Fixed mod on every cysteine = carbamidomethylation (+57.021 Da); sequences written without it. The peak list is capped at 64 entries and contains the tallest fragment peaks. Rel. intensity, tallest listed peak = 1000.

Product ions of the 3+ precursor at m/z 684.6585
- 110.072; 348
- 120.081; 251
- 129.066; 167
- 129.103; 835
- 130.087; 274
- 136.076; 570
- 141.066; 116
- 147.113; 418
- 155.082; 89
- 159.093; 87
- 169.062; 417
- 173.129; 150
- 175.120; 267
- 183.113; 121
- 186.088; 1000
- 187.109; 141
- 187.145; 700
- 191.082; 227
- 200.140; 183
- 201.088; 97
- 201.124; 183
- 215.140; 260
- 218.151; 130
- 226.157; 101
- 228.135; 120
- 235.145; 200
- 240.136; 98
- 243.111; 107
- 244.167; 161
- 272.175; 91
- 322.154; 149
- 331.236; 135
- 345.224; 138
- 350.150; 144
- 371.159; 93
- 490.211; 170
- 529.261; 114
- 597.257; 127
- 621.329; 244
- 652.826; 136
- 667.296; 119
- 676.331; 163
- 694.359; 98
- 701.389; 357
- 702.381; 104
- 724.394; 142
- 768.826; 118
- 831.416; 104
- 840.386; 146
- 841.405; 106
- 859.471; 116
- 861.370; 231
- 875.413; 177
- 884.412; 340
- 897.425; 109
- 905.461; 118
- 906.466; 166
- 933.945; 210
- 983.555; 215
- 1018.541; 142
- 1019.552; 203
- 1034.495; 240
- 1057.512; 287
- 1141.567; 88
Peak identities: {"147.113": "y1 +K", "218.151": "y2 +A", "331.236": "y3 +L", "701.389": "y7", "884.412": "y18^2", "933.945": "y19^2 +V", "186.088": "b2 +GQ", "129.103": "y1-H2O", "130.087": "y1-NH3", "200.140": "y2-H2O", "201.124": "y2-NH3", "875.413": "y18-H2O^2", "169.062": "b2-NH3", "243.111": "GGQ internal", "371.159": "DSAP internal"}
Best hit: GQVGGQVSVEVDSAPGTDLAK, carrying a calcium ion in place of two protons (+37.947 Da) at an undetermined site
Conf.: 0.40
Measured neutral mass: 2050.954 Da

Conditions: Source organism: Homo sapiens. Cells grown 72 h, crosslinked with DTBP, lysed in RIPA, cell bodies washed off, adhesion complexes scraped, acetone-precipitated, in-gel trypsin digested; nanoLC-MS/MS (UltiMate 3000, Q Exactive HF, 60 min gradient), Mascot/Scaffold spectral counting. The sample: material: integrin adhesion complexes from keratinocytes; time: 72 h culture; extract: DTBP-crosslinked integrin adhesion complex isolation, in-gel trypsin digestion. Digestion: trypsin. Instrument for these spectra: Q Exactive HF.